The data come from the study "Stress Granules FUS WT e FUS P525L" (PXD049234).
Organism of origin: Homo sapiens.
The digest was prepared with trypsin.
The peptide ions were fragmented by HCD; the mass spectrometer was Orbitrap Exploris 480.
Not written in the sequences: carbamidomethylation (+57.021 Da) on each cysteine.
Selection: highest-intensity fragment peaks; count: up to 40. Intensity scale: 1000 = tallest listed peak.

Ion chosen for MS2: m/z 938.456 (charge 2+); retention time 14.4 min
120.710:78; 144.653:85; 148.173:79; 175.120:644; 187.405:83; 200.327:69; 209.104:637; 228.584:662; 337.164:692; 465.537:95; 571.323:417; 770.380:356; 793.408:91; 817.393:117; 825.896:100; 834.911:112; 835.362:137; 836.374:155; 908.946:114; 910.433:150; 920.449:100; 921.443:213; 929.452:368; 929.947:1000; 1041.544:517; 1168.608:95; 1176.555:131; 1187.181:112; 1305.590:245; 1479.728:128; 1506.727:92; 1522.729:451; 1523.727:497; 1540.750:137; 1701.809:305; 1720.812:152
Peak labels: 175.120 [y1] | 571.323 [y5] | 1041.544 [y9] | 770.380 [y14^2+] | 209.104 [b2] | 337.164 [b3] | 835.362 [b8] | 1176.555 [b11] | 1305.590 [b12] | 1701.809 [b16] | 1522.729 [y14-NH3] | 825.896 [y15-NH3^2+] | 929.452 [parent-H2O^2+] | 929.947 [parent-NH3^2+] | 1523.727 [y14-NH3 isotope]
Likeliest peptide: AHQPQASDANREPVAER
Est. probability: 0.90
Next best: n/a
Formula: C76H122N28O28; Share of listed intensity explained: 69%; Bonds covered: 6 of 16; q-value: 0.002; Source protein: Centrosomal protein of 68 kDa (CEP68, Q76N32); Protein positions: 78-94; Taxon: Homo sapiens